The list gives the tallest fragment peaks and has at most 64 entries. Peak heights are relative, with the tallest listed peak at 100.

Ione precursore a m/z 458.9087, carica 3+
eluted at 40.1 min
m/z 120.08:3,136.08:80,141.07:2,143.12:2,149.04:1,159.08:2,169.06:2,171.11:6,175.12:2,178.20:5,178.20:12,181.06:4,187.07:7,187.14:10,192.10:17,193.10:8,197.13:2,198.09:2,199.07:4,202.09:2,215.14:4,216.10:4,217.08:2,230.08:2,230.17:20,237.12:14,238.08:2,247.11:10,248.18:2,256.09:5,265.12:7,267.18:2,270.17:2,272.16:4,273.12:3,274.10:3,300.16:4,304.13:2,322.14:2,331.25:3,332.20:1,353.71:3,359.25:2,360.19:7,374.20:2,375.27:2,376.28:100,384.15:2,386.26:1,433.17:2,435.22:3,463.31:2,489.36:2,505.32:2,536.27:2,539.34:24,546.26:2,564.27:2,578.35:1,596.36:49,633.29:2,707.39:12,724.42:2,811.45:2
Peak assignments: 376.28 [y1], 539.34 [y2], 270.17 [y2^2], 596.36 [y3], 724.42 [y4], 811.45 [y5], 265.12 [b2], 435.22 [b4], 564.27 [b5], 359.25 [y1-NH3], 578.35 [y3-H2O], 707.39 [y4-NH3], 247.11 [b2-H2O], 360.19 [b3-H2O], 546.26 [b5-H2O], 633.29 [b6-H2O], 237.12 [a2], 536.27 [a5], 143.12 [internal LG-CO], 159.08 [internal GE-CO], 169.06 [internal GE-H2O], 171.11 [internal LG], 187.07 [internal GE], 187.14 [internal TL-CO], 197.13 [internal TL-H2O], 198.09 [internal SQ-H2O], 199.07 [internal ES-H2O], 215.14 [internal TL], 216.10 [internal SQ], 217.08 [internal ES], 256.09 [internal GES-H2O], 272.16 [internal TLG], 273.12 [internal SQG], 274.10 [internal GES], 300.16 [internal LGE], 136.08 [Y immonium], 230.17 [tag ion]
Proposed peptide: YTLGESQGYK[+229.1629]
Estimated confidence: 0.99
Explained intensity: 82%; Cleavages seen: 7 of 9; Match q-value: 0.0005; Source protein: Leukotriene A-4 hydrolase (Lta4h, P24527); Protein positions: 74-83; Organism: Mus musculus; Order not fixed by the main ion series: Y1-T2, L3-G4

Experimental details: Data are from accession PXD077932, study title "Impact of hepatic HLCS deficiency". The sample comes from Mus musculus. Conditions of this sample: run type: fraction series; material: liver; genotype: Hlcs floxed; time: 24 h fasted; tmt mix: eGFP-injected control and iCre-injected Hlcs liver knockout; fraction: 21. The protein sample was treated with trypsin for digestion. MS instrument: Orbitrap Fusion Lumos | fragmentation: HCD.